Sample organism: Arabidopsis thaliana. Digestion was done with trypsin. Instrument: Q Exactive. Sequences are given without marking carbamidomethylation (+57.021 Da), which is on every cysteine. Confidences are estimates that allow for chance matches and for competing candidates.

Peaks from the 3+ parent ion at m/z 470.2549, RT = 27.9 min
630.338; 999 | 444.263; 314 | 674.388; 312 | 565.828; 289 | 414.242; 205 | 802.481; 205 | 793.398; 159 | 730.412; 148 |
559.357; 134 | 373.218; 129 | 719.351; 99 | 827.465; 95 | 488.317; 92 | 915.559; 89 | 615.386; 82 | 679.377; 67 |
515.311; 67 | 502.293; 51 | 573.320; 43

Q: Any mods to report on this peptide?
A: None.

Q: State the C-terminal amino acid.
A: Arginine (R)

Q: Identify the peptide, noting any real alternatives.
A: DYTNLKDASLLR
Match confidence: 99%

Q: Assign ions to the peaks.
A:
| m/z | ion |
|---|---|
| 488.317 | y4 |
| 559.357 | y5 |
| 674.388 | y6 |
| 802.481 | y7 |
| 915.559 | y8 |
| 515.311 | y9^2 |
| 565.828 | y10^2 |

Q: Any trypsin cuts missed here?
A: The chain stayed uncut after K6, which makes 1.

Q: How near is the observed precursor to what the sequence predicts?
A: Since the calculated m/z is 470.2525, the error works out to +5.0 ppm.

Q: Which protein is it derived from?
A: Cytochrome P450 97B3, chloroplastic (CYP97B3, O23365), residues 323 to 334 (shared; other genes: 2).